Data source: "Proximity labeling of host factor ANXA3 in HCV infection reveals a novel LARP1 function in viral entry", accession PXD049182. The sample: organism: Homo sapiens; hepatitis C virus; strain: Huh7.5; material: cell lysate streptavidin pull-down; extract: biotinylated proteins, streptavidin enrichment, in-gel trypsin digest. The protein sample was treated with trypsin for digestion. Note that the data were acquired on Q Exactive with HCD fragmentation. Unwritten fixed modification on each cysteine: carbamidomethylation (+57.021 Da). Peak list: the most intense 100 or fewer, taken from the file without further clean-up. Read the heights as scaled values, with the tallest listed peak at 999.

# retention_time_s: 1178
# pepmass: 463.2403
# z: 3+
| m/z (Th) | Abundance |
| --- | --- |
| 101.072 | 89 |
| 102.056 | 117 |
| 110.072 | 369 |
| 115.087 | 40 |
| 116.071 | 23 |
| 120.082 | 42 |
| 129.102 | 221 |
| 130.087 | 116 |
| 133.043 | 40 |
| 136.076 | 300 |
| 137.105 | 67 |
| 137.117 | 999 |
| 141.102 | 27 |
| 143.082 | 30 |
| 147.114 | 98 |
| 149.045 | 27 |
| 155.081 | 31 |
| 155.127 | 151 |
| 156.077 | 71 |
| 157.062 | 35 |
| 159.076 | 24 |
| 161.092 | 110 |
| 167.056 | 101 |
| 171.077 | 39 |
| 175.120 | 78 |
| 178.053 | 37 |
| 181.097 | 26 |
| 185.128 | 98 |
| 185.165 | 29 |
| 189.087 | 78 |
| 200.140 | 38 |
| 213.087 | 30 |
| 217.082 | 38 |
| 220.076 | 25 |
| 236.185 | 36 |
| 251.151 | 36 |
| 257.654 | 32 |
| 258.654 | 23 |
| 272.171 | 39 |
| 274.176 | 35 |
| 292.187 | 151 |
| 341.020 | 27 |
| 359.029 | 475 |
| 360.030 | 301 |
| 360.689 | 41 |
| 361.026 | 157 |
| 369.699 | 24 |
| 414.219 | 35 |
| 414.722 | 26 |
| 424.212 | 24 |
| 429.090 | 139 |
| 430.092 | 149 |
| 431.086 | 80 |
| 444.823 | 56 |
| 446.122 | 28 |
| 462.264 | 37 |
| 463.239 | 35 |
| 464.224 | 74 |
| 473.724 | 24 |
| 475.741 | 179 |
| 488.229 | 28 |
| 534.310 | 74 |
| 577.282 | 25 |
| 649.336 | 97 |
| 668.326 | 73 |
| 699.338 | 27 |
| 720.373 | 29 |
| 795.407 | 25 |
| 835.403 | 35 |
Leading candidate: VK[Label:13C(6)15N(2)]TSEDADELHK[Label:13C(6)15N(2)] (0.99)
Chemical formula: C45[13C]12H94N12[15N]4O23
Precursor mass error: +2.1 ppm
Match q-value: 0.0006
Source protein: Nuclear pore complex protein Nup50 (NUP50, Q9UKX7)
Precursor neutral mass: 1386.699 Da
Stretches of unproven order: V1-K2, T3-E5, E9-L10
Labelled peaks:
102.056 → Imm-E
110.072 → Imm-H
137.117 → y1-H2O
155.127 → y1
236.185 → b2
258.654 → y4-H2O++
274.176 → y2-H2O
292.187 → y2
360.689 → y6++
463.239 → precursor+++
473.724 → y8-H2O++
534.310 → y4
649.336 → y5
668.326 → b6
720.373 → y6
835.403 → y7